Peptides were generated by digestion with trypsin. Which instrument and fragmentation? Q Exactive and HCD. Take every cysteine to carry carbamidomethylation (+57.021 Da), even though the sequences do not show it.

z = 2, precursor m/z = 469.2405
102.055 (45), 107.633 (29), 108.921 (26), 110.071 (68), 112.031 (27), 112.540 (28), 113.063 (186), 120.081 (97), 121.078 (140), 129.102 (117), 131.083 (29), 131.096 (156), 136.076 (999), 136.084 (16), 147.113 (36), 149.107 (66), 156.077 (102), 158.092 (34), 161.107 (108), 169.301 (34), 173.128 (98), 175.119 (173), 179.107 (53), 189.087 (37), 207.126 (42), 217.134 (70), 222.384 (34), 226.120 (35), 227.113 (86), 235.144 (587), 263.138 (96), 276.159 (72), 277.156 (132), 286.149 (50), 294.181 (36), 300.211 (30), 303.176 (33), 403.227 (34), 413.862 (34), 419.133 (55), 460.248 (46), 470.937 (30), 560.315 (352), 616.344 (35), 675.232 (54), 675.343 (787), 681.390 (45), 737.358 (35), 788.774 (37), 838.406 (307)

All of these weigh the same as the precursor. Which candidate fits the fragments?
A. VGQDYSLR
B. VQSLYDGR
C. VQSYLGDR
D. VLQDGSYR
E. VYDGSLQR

VYDGSLQR, option E.

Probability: 99%
Labelled peaks: 175.119: y1+, 303.176: y2+, 560.315: y5+, 675.343: y6+, 838.406: y7+, 263.138: b2+, 158.092: y1-NH3+, 286.149: y2-NH3+, 235.144: a2+, 136.076: imm Y